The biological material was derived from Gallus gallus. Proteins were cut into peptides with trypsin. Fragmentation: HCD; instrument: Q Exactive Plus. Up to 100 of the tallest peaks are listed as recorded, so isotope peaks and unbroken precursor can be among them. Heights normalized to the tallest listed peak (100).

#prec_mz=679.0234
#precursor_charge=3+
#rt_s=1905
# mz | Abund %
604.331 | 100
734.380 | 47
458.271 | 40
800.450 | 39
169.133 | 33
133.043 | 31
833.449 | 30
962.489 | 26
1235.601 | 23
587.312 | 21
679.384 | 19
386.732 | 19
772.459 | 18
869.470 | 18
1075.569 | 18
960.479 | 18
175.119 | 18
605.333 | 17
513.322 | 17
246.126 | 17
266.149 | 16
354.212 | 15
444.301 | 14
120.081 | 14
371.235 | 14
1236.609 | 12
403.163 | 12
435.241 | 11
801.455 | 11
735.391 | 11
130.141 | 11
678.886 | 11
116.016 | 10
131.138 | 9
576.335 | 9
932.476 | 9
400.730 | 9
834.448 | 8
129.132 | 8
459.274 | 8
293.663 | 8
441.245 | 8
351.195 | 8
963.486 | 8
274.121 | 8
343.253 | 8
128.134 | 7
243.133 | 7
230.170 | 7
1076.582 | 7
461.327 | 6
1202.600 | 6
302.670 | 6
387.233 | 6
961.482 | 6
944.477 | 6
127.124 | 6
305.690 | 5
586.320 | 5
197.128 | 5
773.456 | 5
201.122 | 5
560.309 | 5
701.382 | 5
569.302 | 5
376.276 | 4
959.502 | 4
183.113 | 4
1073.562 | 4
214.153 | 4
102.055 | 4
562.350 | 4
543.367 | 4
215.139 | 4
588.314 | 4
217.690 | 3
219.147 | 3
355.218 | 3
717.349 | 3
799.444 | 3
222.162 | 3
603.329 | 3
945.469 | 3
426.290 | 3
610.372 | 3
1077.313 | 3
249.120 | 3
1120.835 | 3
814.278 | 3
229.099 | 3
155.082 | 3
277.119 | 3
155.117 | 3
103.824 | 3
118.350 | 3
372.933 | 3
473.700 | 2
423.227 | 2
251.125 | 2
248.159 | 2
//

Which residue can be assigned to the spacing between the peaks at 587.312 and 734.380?
Difference 147.068, in line with phenylalanine (F) (residue mass 147.068).

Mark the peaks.
b3: 604.33
y6: 734.38
y4: 458.27
b5: 800.45
int. PV-CO: 169.13
immonium C(cam): 133.04
y7: 833.45
y8: 962.49
y10: 1235.60
y5: 587.31
a5: 772.46
y9: 1075.57
b6: 960.48
y1: 175.12
b3+i: 605.33
int. C(cam)L-CO: 246.13
y3-NH3: 354.21
b2: 444.30
immonium F: 120.08
y3: 371.24
y10+i: 1236.61
int. C(cam)LE: 403.16
b5+i: 801.46
reporter ion: 130.14
reporter ion: 131.14
a3: 576.34
y7+i: 834.45
reporter ion: 129.13
y4+i: 459.27
y4-NH3: 441.25
y8+i: 963.49
int. C(cam)L: 274.12
b1: 343.25
reporter ion: 128.13
int. LE: 243.13
intact tag: 230.17
b8: 1202.60
b6+i: 961.48
y8-H2O: 944.48
reporter ion: 127.12
b3-H2O: 586.32
int. PV: 197.13
a5+i: 773.46
b4: 701.38
y5-H2O: 569.30
b7: 1073.56
immonium E: 102.06
int. LE-CO: 215.14
y5+i: 588.31
y3-NH3+i: 355.22
y6-NH3: 717.35
b2-H2O: 426.29
int. FE-CO: 249.12
int. FE: 277.12

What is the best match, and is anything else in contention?
#1 (tmt)-LTC(cam)PVC(cam)LEVFESPVR - confident